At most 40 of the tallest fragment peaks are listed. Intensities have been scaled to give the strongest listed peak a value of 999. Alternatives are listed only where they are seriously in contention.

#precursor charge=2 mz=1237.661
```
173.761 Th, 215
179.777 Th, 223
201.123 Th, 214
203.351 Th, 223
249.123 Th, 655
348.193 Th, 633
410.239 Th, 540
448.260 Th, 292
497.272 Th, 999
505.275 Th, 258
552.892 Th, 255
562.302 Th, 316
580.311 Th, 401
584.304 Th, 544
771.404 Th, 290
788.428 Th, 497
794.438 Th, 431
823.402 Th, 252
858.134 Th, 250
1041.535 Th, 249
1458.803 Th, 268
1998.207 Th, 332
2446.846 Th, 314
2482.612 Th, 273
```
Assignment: TFVVNNISSPQALSPIAQSTITVS (confidence 60%)
Peak assignments:
```
173.761 Th, 215 (none)
179.777 Th, 223 (none)
201.123 Th, 214 (none)
203.351 Th, 223 (none)
249.123 Th, 655 (b2)
348.193 Th, 633 (b3)
410.239 Th, 540 (internal-PQAL)
448.260 Th, 292 (none)
497.272 Th, 999 (internal-PQALS)
505.275 Th, 258 (none)
552.892 Th, 255 (none)
562.302 Th, 316 (none)
580.311 Th, 401 (none)
584.304 Th, 544 (none)
771.404 Th, 290 (b7-NH3)
788.428 Th, 497 (b7)
794.438 Th, 431 (none)
823.402 Th, 252 (none)
858.134 Th, 250 (none)
1041.535 Th, 249 (b10-H2O)
1458.803 Th, 268 (none)
1998.207 Th, 332 (none)
2446.846 Th, 314 (none)
2482.612 Th, 273 (none)
```

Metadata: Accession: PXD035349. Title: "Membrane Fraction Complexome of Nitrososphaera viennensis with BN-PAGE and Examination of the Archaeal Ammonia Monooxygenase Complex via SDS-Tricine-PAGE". The sample analysed here came from Nitrososphaera viennensis EN76. Membrane fractions were isolated by ultracentrifugation, solubilised with DDM and separated by 3-12% BN-PAGE or 15% SDS-Tricine-PAGE. Gel bands were reduced, alkylated and digested with trypsin, chymotrypsin or GluC, then desalted on C18 StageTips. Analysis by nanoLC-MS/MS on a Q Exactive HF-X with HCD. The sample: strain: EN76; material: membrane fraction; medium: freshwater medium with ammonium chloride and pyruvate; setting: continuous bioreactor culture; extract: n-dodecyl-beta-D-maltoside solubilised membrane proteins, gel bands. The digest was prepared with trypsin. Fragment peaks have been charge-reduced to 1+ wherever their charge could be determined.